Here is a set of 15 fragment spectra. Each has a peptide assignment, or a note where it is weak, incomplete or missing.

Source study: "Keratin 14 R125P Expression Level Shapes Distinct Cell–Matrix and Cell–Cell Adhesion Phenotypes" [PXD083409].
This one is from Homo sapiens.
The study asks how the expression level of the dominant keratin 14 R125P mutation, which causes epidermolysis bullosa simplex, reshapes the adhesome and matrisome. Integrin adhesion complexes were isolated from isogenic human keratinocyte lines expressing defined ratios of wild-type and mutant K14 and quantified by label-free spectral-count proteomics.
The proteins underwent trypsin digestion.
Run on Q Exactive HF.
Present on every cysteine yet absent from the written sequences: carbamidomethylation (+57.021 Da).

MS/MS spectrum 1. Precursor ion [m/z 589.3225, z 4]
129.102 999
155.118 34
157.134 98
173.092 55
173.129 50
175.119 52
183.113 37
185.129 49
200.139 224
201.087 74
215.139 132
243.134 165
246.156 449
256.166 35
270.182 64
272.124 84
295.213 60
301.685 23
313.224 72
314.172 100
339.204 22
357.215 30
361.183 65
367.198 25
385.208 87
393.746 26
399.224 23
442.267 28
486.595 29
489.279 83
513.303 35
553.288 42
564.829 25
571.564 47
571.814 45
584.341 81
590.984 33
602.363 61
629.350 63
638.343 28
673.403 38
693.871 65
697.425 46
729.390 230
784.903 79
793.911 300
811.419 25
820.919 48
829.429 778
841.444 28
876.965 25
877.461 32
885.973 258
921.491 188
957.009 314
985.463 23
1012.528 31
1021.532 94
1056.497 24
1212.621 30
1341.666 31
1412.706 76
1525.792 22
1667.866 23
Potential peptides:
#1 ALKEANGYVLFGKPM(+15.99)VVQFAR - 90%
Annotated peaks:
m/z 175.12: y1
m/z 246.16: y2
m/z 921.49: y16++
m/z 957.01: y17++
m/z 638.34: y17+++
m/z 1021.53: y18++
m/z 571.56: y20++++
m/z 185.13: b2
m/z 313.22: b3
m/z 442.27: b4
m/z 513.30: b5
m/z 1012.53: y18-H2O++
m/z 295.21: b3-H2O
m/z 157.13: a2
m/z 571.81: y20++++ M+1

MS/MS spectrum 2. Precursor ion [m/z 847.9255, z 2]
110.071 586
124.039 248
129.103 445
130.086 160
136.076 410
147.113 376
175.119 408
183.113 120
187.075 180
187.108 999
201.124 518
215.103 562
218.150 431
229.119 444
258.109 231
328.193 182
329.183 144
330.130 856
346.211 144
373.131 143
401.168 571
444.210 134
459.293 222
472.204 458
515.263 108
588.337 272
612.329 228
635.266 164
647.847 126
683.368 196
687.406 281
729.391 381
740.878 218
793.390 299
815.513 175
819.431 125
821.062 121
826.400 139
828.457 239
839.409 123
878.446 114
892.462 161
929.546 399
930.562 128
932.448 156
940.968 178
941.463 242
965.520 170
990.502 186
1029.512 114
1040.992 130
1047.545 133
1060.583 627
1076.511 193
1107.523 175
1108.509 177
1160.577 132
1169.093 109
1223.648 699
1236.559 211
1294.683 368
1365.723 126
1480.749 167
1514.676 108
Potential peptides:
#1 DVDAAYMNKVELQAK - 99%
Annotated peaks:
m/z 147.11: y1
m/z 218.15: y2
m/z 346.21: y3
m/z 459.29: y4
m/z 588.34: y5
m/z 687.41: y6
m/z 929.55: y8
m/z 1060.58: y9
m/z 1223.65: y10
m/z 612.33: y10++
m/z 1294.68: y11
m/z 647.85: y11++
m/z 1365.72: y12
m/z 683.37: y12++
m/z 1480.75: y13
m/z 740.88: y13++
m/z 215.10: b2
m/z 330.13: b3
m/z 401.17: b4
m/z 472.20: b5
m/z 635.27: b6
m/z 1107.52: b10
m/z 1236.56: b11
m/z 129.10: y1-H2O
m/z 130.09: y1-NH3
m/z 201.12: y2-NH3
m/z 329.18: y3-NH3
m/z 187.11: a2
m/z 444.21: a5
m/z 839.41: precursor-NH3++
m/z 229.12: VE internal
m/z 258.11: DAA internal
m/z 136.08: immonium Y

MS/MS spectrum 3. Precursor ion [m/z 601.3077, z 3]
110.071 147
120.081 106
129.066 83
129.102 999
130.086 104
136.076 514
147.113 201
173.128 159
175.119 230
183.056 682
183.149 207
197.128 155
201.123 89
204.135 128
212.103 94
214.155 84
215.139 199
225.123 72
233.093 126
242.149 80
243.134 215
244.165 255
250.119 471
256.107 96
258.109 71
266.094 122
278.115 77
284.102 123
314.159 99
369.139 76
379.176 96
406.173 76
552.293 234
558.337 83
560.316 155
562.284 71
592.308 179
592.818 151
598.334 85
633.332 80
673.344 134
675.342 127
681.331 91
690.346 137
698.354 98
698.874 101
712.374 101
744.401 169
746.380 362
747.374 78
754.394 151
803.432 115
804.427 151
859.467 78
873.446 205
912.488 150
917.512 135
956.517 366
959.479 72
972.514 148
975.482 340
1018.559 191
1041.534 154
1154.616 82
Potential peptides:
#1 NYQLELESLNHEKGK - 99%
Annotated peaks:
m/z 147.11: y1
m/z 204.14: y2
m/z 598.33: y5
m/z 712.37: y6
m/z 912.49: y8
m/z 1041.53: y9
m/z 1154.62: y10
m/z 698.87: y12++
m/z 278.12: b2
m/z 406.17: b3
m/z 129.10: y1-H2O
m/z 130.09: y1-NH3
m/z 633.33: y11-H2O++
m/z 754.39: y13-NH3++
m/z 250.12: a2
m/z 110.07: immonium H
m/z 136.08: immonium Y

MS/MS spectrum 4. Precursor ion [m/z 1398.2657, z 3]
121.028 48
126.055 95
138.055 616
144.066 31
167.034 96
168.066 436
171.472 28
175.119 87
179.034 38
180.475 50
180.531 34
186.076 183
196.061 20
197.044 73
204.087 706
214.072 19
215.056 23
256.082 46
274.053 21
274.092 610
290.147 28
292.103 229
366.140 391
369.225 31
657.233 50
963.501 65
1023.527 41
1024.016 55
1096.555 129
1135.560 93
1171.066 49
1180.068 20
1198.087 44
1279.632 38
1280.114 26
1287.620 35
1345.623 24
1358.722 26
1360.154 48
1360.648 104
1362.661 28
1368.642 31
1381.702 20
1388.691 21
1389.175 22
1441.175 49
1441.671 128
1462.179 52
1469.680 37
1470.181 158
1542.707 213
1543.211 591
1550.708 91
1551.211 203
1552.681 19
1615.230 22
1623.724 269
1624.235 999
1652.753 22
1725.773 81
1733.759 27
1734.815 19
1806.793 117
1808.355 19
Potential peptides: no reliable match

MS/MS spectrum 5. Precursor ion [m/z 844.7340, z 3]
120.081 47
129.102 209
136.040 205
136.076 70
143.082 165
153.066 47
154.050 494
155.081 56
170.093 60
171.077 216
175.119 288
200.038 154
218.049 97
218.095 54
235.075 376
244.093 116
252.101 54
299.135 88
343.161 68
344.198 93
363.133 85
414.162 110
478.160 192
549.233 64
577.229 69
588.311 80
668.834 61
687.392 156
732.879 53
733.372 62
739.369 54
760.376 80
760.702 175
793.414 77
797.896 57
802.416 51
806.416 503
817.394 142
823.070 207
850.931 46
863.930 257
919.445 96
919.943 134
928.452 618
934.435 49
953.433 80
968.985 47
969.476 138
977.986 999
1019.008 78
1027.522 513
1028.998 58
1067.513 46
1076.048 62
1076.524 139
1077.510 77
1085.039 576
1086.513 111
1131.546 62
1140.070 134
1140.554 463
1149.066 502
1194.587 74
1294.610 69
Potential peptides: not identified

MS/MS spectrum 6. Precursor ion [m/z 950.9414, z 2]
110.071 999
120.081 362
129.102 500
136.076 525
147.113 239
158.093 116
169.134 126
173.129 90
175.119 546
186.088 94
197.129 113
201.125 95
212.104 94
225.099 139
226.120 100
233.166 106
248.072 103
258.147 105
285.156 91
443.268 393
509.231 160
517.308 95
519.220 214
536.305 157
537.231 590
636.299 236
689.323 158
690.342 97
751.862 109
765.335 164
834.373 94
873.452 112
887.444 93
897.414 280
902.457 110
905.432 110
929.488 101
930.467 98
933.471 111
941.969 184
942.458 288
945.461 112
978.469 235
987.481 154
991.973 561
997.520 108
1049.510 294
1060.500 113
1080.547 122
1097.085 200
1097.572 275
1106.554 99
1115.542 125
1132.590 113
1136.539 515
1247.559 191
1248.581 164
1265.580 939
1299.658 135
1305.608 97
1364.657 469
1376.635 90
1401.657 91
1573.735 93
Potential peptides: no reliable match

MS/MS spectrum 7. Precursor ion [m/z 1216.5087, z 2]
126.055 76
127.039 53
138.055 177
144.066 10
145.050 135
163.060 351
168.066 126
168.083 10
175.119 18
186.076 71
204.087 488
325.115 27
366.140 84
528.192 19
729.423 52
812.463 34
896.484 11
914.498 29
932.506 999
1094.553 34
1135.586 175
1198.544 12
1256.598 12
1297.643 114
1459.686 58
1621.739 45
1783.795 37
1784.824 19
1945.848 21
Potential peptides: no peptide assigned

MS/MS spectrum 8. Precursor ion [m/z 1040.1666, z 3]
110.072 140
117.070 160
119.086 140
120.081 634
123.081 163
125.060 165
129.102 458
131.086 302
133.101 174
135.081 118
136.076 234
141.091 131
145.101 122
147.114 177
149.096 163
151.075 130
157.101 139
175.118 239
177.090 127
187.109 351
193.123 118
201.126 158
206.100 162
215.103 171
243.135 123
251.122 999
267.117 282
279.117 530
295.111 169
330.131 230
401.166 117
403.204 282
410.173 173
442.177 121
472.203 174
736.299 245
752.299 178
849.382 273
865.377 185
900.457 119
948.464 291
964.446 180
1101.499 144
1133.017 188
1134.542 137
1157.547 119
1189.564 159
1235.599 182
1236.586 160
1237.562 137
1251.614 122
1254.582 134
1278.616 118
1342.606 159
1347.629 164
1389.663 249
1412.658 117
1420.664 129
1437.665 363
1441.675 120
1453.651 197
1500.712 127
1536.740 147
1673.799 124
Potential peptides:
#1 DVDAAYMNKVELEAKVDALM(+15.99)DEINFMK - 70%
#2 DVDAAYMNKVELEAKVDALMDEINFM(+15.99)K - 15%
Annotated peaks (first sequence):
m/z 147.11: y1
m/z 1342.61: y11
m/z 1441.68: y12
m/z 215.10: b2
m/z 330.13: b3
m/z 401.17: b4
m/z 472.20: b5
m/z 1347.63: b24++
m/z 129.10: y1-H2O
m/z 1278.62: y11-CH4SO
m/z 1412.66: b25-NH3++
m/z 187.11: a2
m/z 120.08: immonium F
m/z 136.08: immonium Y

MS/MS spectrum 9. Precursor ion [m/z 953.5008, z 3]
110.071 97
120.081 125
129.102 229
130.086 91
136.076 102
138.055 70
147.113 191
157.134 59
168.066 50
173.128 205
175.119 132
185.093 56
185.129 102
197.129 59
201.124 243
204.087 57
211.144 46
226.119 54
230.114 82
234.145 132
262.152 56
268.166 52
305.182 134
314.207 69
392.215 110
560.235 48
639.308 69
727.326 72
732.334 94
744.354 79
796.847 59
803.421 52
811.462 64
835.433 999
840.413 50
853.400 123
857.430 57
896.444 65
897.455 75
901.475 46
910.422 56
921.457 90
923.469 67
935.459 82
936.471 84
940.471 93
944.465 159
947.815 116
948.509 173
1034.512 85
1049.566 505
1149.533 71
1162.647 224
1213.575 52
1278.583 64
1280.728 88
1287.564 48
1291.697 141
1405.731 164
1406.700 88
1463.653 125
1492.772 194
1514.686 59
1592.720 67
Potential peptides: none found

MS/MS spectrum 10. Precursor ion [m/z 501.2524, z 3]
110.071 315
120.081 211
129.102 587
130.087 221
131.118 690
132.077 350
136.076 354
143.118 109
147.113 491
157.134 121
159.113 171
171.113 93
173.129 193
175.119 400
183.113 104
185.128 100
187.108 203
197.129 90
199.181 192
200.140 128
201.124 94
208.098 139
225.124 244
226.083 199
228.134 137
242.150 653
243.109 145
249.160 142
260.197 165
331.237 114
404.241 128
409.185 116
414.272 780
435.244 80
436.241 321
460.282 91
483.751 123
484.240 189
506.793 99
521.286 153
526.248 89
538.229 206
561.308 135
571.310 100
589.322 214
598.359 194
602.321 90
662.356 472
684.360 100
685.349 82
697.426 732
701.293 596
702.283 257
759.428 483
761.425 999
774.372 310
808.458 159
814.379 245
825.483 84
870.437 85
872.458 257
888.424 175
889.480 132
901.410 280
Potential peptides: none found

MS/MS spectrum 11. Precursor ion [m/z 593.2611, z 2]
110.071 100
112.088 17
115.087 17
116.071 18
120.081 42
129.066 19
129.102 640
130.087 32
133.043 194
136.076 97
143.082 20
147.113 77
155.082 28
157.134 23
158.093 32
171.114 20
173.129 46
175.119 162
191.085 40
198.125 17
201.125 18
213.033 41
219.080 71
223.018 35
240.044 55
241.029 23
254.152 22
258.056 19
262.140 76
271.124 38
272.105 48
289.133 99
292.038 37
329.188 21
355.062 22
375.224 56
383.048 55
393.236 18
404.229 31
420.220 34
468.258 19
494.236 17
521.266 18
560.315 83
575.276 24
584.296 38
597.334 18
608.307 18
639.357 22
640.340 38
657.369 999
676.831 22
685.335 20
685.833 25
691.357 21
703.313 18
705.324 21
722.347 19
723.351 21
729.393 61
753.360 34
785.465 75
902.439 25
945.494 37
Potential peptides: none found

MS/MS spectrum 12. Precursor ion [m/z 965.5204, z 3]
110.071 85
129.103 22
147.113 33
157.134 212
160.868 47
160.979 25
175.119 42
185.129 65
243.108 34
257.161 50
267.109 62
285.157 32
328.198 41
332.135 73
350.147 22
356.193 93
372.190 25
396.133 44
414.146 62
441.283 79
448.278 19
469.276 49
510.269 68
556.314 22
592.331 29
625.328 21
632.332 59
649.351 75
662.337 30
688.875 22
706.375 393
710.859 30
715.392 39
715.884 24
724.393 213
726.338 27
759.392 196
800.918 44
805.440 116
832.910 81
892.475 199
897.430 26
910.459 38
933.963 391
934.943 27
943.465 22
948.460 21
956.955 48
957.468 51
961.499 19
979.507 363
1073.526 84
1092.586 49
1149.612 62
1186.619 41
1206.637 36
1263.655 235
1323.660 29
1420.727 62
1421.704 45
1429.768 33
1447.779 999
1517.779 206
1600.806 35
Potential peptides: no confident match

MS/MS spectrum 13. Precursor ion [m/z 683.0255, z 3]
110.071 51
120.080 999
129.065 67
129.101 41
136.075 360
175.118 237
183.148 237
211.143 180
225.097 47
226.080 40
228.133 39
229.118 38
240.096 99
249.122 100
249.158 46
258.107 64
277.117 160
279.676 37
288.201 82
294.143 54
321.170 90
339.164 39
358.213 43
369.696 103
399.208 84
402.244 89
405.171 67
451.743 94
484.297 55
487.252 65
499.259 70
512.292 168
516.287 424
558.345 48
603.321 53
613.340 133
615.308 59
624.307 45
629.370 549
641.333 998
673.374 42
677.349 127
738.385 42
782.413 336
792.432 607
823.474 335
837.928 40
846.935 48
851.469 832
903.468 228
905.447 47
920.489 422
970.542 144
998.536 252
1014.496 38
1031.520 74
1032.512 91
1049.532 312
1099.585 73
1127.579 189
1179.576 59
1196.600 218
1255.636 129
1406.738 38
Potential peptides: no reliable match

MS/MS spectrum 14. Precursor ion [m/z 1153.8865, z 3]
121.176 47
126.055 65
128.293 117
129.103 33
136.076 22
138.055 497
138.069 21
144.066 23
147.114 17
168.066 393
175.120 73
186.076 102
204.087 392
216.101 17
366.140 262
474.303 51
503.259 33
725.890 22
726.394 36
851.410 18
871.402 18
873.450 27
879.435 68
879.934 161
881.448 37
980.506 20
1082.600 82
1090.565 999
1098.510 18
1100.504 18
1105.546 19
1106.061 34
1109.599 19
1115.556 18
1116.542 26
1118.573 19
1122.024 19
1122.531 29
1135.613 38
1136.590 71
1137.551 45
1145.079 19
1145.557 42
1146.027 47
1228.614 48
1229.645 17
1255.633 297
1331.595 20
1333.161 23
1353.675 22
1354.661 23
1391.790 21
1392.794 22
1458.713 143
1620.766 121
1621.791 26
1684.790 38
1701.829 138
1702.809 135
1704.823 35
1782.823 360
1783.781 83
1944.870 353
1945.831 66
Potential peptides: unknown

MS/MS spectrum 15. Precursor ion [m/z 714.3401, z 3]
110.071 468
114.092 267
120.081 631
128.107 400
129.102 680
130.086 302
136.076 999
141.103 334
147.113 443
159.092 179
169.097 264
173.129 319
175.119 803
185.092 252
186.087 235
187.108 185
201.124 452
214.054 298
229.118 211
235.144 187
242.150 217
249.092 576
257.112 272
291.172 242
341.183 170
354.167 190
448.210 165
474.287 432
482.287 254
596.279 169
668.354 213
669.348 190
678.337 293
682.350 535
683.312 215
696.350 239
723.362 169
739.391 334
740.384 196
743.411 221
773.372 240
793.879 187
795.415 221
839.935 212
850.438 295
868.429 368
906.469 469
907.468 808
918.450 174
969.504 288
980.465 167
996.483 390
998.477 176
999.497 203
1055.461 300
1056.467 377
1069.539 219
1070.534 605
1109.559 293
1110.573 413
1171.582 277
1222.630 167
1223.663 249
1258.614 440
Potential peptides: unknown